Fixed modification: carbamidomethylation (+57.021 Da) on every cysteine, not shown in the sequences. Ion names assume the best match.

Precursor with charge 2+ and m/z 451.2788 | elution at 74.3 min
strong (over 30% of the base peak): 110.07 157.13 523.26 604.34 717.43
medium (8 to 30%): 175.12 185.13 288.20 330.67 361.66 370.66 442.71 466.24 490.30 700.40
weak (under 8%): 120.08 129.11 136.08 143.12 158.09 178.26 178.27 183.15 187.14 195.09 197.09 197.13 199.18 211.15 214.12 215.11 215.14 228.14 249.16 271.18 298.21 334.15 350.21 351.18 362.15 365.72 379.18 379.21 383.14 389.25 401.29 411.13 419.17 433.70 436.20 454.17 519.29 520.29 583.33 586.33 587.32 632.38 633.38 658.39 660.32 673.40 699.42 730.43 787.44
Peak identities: 157.13: a(2), 158.09: y(1)-NH3, 175.12: y(1), 185.13: b(2), 187.14: int TL-CO, 197.13: int TL-H2O, 215.14: int TL, 228.14: int LN, 271.18: y(2)-NH3, 288.20: y(2), 298.21: b(3), 350.21: y(6)-H2O^2, 389.25: y(3), 490.30: y(4), 586.33: y(5)-H2O, 587.32: y(5)-NH3, 604.34: y(5), 699.42: y(6)-H2O, 700.40: y(6)-NH3, 717.43: y(6)
Candidate: AILNTTLR
Estimated probability: 0.99
Other contenders: none
Monoisotopic mass: 900.5393 Da; Intensity explained: 53%; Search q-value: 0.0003; Order not fixed by the main ion series: A1-I2

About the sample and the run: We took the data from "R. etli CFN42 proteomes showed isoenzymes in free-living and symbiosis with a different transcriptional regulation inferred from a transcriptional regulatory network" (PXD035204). Organism(s): Rhizobium etli CFN 42. Sample details: strain: CFN42; material: bacteroids from root nodules; setting: symbiosis with Phaseolus vulgaris; time: 18 days post-inoculation. Protease: trypsin. Tandem mass spectra were obtained on LTQ by means of HCD fragmentation.